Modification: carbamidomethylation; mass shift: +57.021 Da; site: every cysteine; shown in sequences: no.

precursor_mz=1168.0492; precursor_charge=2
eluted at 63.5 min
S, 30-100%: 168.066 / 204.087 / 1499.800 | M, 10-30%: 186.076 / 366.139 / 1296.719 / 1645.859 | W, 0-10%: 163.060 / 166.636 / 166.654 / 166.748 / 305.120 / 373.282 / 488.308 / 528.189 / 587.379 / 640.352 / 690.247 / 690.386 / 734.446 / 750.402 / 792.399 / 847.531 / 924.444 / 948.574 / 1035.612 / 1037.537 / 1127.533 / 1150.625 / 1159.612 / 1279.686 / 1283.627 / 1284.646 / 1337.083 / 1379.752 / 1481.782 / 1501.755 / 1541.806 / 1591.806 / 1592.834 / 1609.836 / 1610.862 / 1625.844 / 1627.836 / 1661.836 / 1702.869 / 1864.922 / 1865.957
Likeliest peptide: FN(+1038.38)STLFVDIIK, probable
Mods: an N-glycan of composition HexNAc2Hex3Fuc1 on N2; Calculated monoisotopic mass: 2334.0877 Da; Precursor mass error: -1.6 ppm; Explained intensity: 86%; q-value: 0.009; Source protein: Uncharacterized protein (PSYICH_LOCUS2365, A0A9P0CK82); Neutral mass: 2334.084 Da; Order not shown by the fragments: F1-N2
Fragment matches: 168.066 = oxonium HexNAc-2H2O; 186.076 = oxonium HexNAc-H2O; 204.087 = oxonium HexNAc; 366.139 = oxonium HexHexNAc; 373.282 = y3; 488.308 = y4; 528.189 = oxonium Hex2HexNAc; 587.379 = y5; 734.446 = y6; 750.402 = Y1++; 792.399 = b7-NH3; 847.531 = y7; 924.444 = b8; 948.574 = y8; 1035.612 = y9; 1037.537 = b9; 1150.625 = b10; 1296.719 = Y0; 1499.800 = Y1; 1645.859 = Y1+Fuc; 1702.869 = Y2; 1864.922 = Y3

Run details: The sample originates from Psylliodes chrysocephalus. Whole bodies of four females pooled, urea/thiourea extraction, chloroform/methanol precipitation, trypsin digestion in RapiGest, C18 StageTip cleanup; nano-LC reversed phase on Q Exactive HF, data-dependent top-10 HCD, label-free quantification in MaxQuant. The protease here was trypsin. The data were collected using HCD fragmentation.